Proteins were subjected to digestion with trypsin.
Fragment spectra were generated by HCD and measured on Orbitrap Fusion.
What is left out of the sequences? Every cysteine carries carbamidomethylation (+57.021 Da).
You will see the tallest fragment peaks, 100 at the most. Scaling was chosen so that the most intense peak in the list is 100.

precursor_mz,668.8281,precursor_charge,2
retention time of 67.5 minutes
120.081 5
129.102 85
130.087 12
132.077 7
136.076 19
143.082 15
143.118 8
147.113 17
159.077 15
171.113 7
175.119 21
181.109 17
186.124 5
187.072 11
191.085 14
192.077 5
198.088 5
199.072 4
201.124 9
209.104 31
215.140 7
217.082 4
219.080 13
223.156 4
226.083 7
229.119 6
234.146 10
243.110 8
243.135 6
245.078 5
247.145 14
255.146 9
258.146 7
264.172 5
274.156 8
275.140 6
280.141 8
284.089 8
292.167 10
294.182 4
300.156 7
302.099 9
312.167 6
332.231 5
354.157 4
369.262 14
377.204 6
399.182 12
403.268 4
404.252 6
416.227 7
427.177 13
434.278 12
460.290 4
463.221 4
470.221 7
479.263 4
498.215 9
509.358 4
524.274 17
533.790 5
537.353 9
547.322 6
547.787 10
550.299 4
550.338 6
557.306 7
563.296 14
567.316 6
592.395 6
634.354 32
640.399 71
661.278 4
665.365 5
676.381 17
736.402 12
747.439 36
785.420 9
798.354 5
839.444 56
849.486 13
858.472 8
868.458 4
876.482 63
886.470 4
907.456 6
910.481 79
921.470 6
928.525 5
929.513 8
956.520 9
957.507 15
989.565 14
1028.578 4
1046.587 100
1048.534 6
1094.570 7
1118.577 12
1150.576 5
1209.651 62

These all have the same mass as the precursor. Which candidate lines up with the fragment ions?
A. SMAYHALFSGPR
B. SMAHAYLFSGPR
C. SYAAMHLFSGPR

(B)

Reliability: 99%
Fragment matches: y8 at 910.481, y7 at 839.444, y1 at 175.119, Imm-Y at 136.076, y6 at 676.381, y9 2+ at 524.274, a2 at 191.085, y5 at 563.296, b4 at 427.177, b2 at 219.080, a4 at 399.182, y10 at 1118.577, b5 at 498.215, y2-NH3 at 255.146, internal AHA at 280.141, a5 at 470.221, y4 at 416.227, y3-NH3 at 312.167, Imm-F at 120.081, b6 at 661.278
Likely also present: DAGDELADFAGKK (2+, m/z 668.82): y1 at 147.113, b2 at 187.072, y3 at 332.231, y4 at 403.268, y5 at 550.338, y6 at 665.365, y7 at 736.402, y8 at 849.486, y11 at 1150.576